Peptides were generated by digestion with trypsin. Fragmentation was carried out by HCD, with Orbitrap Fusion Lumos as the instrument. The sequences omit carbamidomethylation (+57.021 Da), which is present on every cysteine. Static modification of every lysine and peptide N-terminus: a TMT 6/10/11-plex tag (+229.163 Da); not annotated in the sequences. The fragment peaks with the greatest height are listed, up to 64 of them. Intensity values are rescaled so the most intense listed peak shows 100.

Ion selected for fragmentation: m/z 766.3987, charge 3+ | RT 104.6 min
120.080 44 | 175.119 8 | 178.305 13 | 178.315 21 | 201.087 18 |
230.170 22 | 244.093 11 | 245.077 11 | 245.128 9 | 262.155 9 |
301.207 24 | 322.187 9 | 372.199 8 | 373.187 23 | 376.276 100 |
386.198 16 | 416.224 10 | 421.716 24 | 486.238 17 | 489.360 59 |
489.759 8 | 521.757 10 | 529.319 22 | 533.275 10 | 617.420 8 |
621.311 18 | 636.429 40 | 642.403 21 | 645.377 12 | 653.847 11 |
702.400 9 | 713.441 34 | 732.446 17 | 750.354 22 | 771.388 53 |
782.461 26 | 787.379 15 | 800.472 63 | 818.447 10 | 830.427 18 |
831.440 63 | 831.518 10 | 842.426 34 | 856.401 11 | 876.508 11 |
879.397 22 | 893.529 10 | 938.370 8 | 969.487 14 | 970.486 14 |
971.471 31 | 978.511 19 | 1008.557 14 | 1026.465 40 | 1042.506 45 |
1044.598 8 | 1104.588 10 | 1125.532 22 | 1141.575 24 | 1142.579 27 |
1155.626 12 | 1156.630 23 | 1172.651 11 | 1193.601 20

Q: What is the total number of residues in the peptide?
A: Peptide length = 18 residues.

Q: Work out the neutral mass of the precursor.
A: It is 2296.174 Da, since (m/z − 1.00728) × 3 gives that value.

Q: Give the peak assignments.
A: 120.08: Imm-F, 175.12: y1, 230.17: whole tag, 322.19: y2, 373.19: internal PFQ, 529.32: b3, 621.31: y5, 642.40: b4, 713.44: b5, 750.35: y6, 782.46: b6-H2O, 800.47: b6, 879.40: y7, 1026.47: y8, 1044.60: b8, 1125.53: y9, 1155.63: b9-NH3, 1172.65: b9

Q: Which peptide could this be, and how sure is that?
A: GIEIASPFQVFEEGNQFR (prob. 99%)

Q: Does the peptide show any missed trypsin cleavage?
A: No, none.

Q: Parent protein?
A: Protein argonaute 4 (AGO4, Q9ZVD5), residues 535 to 552 (other genes whose proteins hold it: 4).

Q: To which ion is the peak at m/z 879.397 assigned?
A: The peak at m/z 879.397 is assigned to y7, which represents the last 7 residues (EEGNQFR), charge 1+.